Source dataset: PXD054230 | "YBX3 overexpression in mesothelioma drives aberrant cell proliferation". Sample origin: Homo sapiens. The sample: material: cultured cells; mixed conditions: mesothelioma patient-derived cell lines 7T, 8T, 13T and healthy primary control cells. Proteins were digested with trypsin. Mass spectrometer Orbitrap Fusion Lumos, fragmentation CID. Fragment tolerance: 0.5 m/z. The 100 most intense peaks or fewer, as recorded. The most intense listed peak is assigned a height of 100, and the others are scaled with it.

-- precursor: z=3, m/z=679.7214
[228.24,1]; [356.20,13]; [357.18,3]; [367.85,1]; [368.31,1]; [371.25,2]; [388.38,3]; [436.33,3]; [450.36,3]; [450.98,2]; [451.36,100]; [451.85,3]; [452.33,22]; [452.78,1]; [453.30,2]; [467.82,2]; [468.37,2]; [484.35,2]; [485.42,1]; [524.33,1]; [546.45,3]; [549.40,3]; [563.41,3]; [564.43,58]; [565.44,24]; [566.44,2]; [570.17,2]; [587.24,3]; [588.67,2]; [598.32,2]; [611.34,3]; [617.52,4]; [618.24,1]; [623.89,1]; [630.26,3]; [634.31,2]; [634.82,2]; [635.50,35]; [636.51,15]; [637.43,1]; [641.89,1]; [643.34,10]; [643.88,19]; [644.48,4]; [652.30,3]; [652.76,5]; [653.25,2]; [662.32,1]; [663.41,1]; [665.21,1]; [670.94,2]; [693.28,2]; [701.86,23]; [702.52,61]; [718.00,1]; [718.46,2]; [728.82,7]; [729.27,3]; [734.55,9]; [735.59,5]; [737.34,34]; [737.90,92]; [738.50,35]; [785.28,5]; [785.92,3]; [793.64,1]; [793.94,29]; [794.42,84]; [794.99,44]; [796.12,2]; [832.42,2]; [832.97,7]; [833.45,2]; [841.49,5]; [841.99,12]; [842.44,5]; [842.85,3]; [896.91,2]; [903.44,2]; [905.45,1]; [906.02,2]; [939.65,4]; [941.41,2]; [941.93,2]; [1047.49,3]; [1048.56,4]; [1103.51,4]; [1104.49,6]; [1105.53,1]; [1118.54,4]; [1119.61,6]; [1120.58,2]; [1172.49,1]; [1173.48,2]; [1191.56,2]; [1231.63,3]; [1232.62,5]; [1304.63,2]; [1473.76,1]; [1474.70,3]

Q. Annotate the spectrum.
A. 356.20 is b3 | 357.18 is b3 iso1 | 436.33 is b4-NH3 | 451.36 is y1 | 546.45 is y2-H2O | 564.43 is y2 | 565.44 is y2 iso1 | 611.34 is b6 | 617.52 is y3-H2O | 635.50 is y3 | 636.51 is y3 iso1 | 643.34 is b12-H2O^2 | 652.30 is b12^2 | 701.86 is b13^2 | 734.55 is y4 | 735.59 is y4 iso1 | 737.34 is b14^2 | 794.42 is b15^2 | 841.99 is y13^2 | 903.44 is b8 | 1103.51 is b10 | 1473.76 is b14

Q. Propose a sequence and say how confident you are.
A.
  NLQPASEYTVSLVAIK[+304.2071] [almost certain, 99%]

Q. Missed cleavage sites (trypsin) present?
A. None present.

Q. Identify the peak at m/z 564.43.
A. mz=564.43; ion=y2; description=the last 2 residues (IK), charge 1+

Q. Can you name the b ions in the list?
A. b3, b6, b8, b10, b12, b13, b14 and b15.

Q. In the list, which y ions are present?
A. y1, y2, y3, y4 and y13.